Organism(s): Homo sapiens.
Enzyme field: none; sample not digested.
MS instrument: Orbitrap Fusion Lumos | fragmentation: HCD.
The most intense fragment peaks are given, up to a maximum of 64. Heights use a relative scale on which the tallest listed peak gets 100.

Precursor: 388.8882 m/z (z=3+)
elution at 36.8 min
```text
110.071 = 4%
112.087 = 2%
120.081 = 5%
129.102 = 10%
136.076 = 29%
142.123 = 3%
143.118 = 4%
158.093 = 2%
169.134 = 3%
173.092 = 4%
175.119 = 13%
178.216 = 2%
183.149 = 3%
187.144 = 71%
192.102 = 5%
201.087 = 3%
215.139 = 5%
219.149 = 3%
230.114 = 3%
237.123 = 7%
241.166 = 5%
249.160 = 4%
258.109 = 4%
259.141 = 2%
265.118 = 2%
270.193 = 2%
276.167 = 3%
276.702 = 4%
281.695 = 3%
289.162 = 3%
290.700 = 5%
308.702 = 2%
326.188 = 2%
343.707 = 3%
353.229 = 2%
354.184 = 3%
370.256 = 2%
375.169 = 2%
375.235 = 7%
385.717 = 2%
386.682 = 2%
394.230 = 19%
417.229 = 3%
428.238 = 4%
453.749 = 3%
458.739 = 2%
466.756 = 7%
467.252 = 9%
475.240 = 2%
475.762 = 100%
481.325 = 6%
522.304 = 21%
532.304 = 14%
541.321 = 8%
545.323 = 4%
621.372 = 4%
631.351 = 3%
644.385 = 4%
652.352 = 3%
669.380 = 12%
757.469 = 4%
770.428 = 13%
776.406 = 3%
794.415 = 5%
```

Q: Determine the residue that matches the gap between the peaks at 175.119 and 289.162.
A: The gap comes to 114.043. The residue that fits is asparagine (N), residue mass 114.043.

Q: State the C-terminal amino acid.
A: Arginine [R].

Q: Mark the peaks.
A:
475.76	y7 2+
187.14	a2
136.08	imm Y
394.23	y6 2+
532.30	y8 2+
770.43	y6-NH3
175.12	y1
669.38	y5-NH3
467.25	y7-NH3 2+
541.32	y4-NH3
466.76	y7-H2O 2+
237.12	YT-CO internal
215.14	b2
428.24	y3-NH3
343.71	y5 2+
230.11	TQ internal
289.16	y2
385.72	y6-NH3 2+
112.09	imm R-NH3
265.12	YT internal
158.09	y1-NH3

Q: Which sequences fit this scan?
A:
1. TLYTQIRNR | 0.99
Probable second peptide in the scan: RLM[Oxidation]KVFVTR/3 at m/z 389.23, with b2 270.19, y2 276.17, y3 375.24, b3 417.23, y4 522.30, b4 545.32, y5 621.37